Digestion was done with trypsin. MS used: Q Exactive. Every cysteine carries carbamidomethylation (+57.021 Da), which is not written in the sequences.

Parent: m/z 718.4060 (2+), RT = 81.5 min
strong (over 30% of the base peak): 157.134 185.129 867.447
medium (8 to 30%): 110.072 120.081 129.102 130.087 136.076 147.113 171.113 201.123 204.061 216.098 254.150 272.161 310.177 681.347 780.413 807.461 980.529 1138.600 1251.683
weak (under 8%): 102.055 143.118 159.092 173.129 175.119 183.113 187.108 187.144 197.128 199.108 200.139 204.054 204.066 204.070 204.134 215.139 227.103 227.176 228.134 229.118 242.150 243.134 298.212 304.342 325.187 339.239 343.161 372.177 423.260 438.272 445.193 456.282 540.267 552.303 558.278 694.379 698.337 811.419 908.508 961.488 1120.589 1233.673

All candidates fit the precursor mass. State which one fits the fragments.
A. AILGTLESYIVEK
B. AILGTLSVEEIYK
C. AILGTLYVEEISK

Choice B, AILGTLSVEEIYK. The b and y ion matches total 8 for A, 13 for B and 8 for C.

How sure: 99%
Peak identities:
147.113 → y1
310.177 → y2
423.260 → y3
552.303 → y4
681.347 → y5
780.413 → y6
867.447 → y7
980.529 → y8
1138.600 → y10
1251.683 → y11
185.129 → b2
298.212 → b3
456.282 → b5
129.102 → y1-H2O
130.087 → y1-NH3
1120.589 → y10-H2O
1233.673 → y11-H2O
438.272 → b5-H2O
157.134 → a2
143.118 → int. LG-CO
171.113 → int. LG
173.129 → int. LS-CO
183.113 → int. LS-H2O
187.108 → int. SV
187.144 → int. TL-CO
197.128 → int. TL-H2O
201.123 → int. LS
215.139 → int. TL
227.176 → int. IL
229.118 → int. VE
243.134 → int. EI
254.150 → int. LGT-H2O
272.161 → int. LGT
372.177 → int. EEI
445.193 → int. SVEE
102.055 → imm E
136.076 → imm Y